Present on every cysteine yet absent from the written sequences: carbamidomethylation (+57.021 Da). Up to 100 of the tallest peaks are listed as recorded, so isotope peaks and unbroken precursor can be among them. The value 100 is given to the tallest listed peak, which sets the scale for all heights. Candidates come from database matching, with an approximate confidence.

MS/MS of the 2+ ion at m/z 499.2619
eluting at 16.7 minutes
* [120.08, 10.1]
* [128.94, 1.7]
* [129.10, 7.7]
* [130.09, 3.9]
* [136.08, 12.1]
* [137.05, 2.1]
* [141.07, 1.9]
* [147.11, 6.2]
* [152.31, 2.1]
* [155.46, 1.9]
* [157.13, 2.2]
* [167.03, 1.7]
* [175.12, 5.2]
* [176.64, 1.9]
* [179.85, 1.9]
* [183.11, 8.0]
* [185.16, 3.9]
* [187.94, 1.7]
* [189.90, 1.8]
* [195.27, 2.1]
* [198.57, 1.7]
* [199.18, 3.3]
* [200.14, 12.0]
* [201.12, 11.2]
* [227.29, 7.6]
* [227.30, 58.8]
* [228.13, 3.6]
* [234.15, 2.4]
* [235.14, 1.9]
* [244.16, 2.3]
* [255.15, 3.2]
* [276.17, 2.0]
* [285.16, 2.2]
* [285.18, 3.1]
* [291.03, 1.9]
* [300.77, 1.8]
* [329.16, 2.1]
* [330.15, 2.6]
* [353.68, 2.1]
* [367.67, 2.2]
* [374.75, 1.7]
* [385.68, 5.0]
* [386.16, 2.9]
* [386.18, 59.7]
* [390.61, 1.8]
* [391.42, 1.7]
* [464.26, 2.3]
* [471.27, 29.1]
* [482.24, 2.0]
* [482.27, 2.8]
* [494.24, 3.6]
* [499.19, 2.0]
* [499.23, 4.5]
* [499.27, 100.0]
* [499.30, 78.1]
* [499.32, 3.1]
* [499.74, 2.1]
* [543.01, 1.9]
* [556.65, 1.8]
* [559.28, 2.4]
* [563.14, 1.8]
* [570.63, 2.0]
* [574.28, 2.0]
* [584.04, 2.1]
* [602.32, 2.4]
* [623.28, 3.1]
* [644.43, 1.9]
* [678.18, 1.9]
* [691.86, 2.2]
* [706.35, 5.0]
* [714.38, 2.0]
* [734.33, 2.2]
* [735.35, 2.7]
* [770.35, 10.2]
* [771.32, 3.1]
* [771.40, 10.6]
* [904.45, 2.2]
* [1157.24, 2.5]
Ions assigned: no assignments
Best hit: unidentified
Precursor neutral mass: 996.509 Da

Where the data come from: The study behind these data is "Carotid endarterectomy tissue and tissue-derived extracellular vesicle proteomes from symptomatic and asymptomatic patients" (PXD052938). Species sampled: Homo sapiens. The digestion used trypsin. The instrument in this experiment was Orbitrap Exploris 480; ions were fragmented by HCD.